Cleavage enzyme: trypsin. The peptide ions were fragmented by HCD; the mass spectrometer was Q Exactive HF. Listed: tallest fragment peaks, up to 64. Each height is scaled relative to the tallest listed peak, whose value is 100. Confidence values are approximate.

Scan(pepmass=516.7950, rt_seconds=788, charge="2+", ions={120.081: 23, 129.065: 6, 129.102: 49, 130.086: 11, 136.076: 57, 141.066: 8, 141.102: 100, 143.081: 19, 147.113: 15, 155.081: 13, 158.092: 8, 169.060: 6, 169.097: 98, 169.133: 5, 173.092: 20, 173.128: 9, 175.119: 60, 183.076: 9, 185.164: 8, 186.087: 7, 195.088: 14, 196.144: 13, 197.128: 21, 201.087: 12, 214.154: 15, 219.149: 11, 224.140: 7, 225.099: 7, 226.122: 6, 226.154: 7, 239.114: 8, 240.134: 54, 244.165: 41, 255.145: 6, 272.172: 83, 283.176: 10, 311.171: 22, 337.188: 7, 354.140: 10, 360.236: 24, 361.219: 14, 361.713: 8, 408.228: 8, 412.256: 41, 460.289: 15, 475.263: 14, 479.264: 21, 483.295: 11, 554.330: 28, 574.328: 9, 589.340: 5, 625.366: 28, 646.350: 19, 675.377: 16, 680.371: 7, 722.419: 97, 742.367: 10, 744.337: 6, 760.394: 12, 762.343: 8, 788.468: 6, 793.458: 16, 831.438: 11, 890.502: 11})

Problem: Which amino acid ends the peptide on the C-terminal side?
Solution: Lysine (K).

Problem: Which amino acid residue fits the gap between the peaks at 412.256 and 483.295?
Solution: The spacing comes out at 71.039. That corresponds to alanine (A), residue mass 71.037.

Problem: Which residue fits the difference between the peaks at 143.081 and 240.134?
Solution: The two peaks differ by 97.053; this matches proline (P), residue mass 97.053.

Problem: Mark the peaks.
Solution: y1 = 147.113; y2 = 244.165; y4 = 412.256; y5 = 483.295; y6 = 554.330; y7 = 625.366; y8 = 722.419; y8(2+) = 361.713; y9 = 793.458; y10 = 890.502; b2 = 143.081; b3 = 240.134; b4 = 311.171; b5 = 408.228; b6 = 479.264; y1-H2O = 129.102; y1-NH3 = 130.086; y2-H2O = 226.154; a4 = 283.176; internal-APAP = 337.188

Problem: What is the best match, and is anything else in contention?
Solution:
1. AAPAPAAAPAPK | 99%

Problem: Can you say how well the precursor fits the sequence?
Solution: Computed m/z 516.7955, giving -0.9 ppm error.

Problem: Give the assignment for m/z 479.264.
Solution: m/z 479.264 represents b6, namely the first 6 residues (AAPAPA), charge 1+.

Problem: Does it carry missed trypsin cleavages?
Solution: None were missed.